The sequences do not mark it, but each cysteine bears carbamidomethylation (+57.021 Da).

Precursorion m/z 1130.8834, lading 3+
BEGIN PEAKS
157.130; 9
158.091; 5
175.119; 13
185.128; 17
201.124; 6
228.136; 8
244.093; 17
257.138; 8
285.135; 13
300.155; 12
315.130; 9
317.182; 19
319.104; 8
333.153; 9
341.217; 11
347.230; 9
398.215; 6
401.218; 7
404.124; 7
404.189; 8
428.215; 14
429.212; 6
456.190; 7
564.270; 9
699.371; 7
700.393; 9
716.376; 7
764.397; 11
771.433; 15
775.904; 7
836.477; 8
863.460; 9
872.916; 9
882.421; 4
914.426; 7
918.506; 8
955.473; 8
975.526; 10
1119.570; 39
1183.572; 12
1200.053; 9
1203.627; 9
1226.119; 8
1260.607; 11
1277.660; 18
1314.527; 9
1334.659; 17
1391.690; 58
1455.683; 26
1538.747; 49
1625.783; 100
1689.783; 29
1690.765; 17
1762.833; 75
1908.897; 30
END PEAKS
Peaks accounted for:
1625.78 → y_17-64
1391.69 → y_15-64
1538.75 → y_16-64
1119.57 → y_11-64
1689.78 → y_17
1455.68 → y_15
185.13 → b_2
1334.66 → y_14-64
771.43 → y_7-64
428.22 → b_4
175.12 → y_1
1183.57 → y_11
300.16 → b_3
764.40 → y_6
975.53 → y_9-64
700.39 → y_6-64
918.51 → y_8-64
158.09 → y_1-17
Top hit: LADQCTGLQGFLIFHSFGGGTGSGFASLLM(ox)ER 0.90
PTMs: oxidation on M30
Formula: C150H228N40O46S2
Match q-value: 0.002
Precursor neutral mass: 3389.628 Da

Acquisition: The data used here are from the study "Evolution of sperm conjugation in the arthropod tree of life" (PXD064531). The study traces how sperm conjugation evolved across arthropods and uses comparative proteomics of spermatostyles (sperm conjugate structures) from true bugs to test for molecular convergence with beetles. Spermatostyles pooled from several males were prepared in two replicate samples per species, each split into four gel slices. Sample conditions: organism: Lepyronia quadrangularis; material: spermatostyles (pooled from several males); extract: SDS-PAGE gel slice, in-gel tryptic digest; fraction: gel slice 4. The protease used was trypsin. Data acquired on Orbitrap Fusion Lumos.